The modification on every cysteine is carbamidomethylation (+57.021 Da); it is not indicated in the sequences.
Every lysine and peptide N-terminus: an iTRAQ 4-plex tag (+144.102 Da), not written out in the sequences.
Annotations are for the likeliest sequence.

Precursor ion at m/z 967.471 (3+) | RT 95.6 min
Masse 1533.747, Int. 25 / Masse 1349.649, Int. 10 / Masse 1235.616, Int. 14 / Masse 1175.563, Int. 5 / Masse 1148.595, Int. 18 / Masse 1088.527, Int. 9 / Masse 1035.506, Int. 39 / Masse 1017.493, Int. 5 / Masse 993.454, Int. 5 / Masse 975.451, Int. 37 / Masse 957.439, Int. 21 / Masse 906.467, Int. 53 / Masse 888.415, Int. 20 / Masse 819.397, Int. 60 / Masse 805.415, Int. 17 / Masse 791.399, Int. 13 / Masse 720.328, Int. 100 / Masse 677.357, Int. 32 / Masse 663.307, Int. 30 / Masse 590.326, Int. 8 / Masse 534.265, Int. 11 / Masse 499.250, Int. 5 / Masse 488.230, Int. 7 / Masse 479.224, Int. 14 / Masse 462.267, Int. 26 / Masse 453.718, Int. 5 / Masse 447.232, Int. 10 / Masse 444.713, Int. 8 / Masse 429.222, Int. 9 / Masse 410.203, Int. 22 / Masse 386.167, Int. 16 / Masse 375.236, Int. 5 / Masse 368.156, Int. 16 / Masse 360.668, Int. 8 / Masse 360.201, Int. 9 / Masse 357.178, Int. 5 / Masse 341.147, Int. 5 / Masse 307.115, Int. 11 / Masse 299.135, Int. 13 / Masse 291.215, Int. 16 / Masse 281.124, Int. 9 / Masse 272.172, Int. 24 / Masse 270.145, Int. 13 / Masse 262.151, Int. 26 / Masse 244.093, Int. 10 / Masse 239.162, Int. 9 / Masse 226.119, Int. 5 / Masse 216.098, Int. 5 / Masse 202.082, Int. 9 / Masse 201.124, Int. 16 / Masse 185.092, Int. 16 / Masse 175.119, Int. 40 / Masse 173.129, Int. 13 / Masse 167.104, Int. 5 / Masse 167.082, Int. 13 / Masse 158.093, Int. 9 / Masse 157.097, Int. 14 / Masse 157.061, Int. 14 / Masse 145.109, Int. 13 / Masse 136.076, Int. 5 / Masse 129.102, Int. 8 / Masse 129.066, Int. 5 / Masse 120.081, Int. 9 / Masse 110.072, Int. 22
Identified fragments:
175.119 y1 +R
262.151 y2 +S
375.236 y3 +L
462.267 y4 +S
590.326 y5 +Q
677.357 y6 +S
805.415 y7 +Q
906.467 y8 +T
1035.506 y9 +E
1148.595 y10 +L
1235.616 y11 +S
1533.747 y14 +PSN
360.201 b2 +SQ
447.232 b3 +S
534.265 b4 +S
663.307 b5 +E
720.328 b6 +G
819.397 b7 +V
993.454 b9 +SS
158.093 y1-17
1017.493 y9-18
429.222 b3-18
888.415 b8-18
975.451 b9-18
1088.527 b10-18
1175.563 b11-18
791.399 a7
129.102 internal-GV-28
157.097 internal-GV
167.082 internal-SP-18
173.129 internal-SL-28
185.092 internal-SP
201.124 internal-SL
202.082 internal-SN
216.098 internal-QS
281.124 internal-PSN-18
299.135 internal-PSN
386.167 internal-SPSN
499.250 internal-PSNSL
145.109 intact tag
Top hit: SQSSEGVSSLSSSPSNSLETQSQSLSR
Conf.: near certain, 99%
PTMs: only the fixed ones
Elemental formula: C112[13C]3H194N35[15N]O51
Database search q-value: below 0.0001

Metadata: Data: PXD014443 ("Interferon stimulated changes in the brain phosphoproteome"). Sample from Mus musculus. Conditions of this sample: material: primary astrocytes; extract: singly phosphorylated peptides; fraction: 2. enzyme=trypsin. Note that the instrument was Q Exactive.